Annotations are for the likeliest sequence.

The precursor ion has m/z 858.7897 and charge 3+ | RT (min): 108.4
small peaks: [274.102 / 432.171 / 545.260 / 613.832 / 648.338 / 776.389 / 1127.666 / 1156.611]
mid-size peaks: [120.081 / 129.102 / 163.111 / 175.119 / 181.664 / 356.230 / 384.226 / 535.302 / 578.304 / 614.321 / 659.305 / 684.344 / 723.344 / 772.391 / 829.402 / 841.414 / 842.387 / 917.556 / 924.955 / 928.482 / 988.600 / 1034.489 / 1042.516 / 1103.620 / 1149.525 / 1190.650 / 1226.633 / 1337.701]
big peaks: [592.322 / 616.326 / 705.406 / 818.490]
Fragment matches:
175.119  y1 +R
535.302  y4 +FNV
592.322  y5 +G
705.406  y6 +I
818.490  y7 +I
917.556  y8 +V
988.600  y9 +A
1103.620  y10 +D
1190.650  y11 +S
384.226  b5
614.321  b7 +TE
829.402  b9 +TN
928.482  b10 +V
1042.516  b11 +N
1226.633  b13 +LA
129.102  a2
356.230  a5
274.102  int. ASD
120.081  imm(F)
Putative peptide: GVGGITETNVNLASASDAVIIGFNVR
Estimated probability: 99%
Modifications: none
Formula: C111H184N32O38
Backbone bonds with an ion: 15 of 25
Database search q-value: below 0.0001
Taxon: Mycobacterium tuberculosis
Neutral mass: 2573.347 Da

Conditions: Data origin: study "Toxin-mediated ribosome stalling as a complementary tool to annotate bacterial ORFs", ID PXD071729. Organism(s): Mycobacterium tuberculosis H37Rv. Cleaved with trypsin. Measurements were performed with Orbitrap Eclipse as the instrument.